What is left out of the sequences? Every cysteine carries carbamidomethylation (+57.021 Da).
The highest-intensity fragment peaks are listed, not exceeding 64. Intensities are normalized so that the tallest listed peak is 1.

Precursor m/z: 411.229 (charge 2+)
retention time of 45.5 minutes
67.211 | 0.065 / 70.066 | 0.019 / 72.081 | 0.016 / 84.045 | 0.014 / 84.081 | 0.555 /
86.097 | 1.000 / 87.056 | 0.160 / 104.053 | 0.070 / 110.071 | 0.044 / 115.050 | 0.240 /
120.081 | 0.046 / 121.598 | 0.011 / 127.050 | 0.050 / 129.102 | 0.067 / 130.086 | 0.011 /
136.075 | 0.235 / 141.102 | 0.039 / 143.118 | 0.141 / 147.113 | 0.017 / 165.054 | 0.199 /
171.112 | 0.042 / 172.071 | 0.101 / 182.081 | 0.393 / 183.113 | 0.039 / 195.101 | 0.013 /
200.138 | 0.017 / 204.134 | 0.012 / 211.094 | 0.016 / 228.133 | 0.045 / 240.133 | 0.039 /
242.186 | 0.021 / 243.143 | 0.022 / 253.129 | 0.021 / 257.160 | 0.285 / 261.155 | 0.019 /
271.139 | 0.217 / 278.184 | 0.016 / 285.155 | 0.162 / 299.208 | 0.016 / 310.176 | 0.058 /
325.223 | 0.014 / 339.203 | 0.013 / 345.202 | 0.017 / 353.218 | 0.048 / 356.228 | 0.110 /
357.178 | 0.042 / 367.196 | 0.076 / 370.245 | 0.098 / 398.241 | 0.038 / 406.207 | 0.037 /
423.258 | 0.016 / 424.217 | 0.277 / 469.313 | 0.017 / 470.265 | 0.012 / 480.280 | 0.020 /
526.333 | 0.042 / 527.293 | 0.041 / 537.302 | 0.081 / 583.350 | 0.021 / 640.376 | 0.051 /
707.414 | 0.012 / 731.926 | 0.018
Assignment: GGGLLK[GG]Y (prob. 0.50); alternatively GGGIIK[GG]Y (prob. 0.50)
Mass alone cannot separate the I and L versions.
Interpreted peaks (first sequence):
m/z 86.097: L/I immonium
m/z 87.056: a2
m/z 115.050: b2
m/z 136.075: Y immonium
m/z 143.118: int(GL-CO)
m/z 171.112: int(GL)
m/z 172.071: b3
m/z 182.081: y1
m/z 228.133: int(GGL)
m/z 257.160: a4
m/z 285.155: b4
m/z 356.228: int(LK[GG])
m/z 370.245: a5
m/z 398.241: b5
m/z 406.207: y2-H2O
m/z 424.217: y2
m/z 469.313: int(LLK[GG])
m/z 526.333: int(GLLK[GG])
m/z 537.302: y3
m/z 640.376: b6
m/z 707.414: y5

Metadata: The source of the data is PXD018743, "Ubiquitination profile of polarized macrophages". The sample analysed here came from Mus musculus. Recorded for this sample: material: macrophages; treatment: lipopolysaccharide; extract: K-ε-GG ubiquitin remnant peptide enrichment. The peptides come from proteins digested with trypsin. Instrument: Q Exactive; fragmentation: HCD.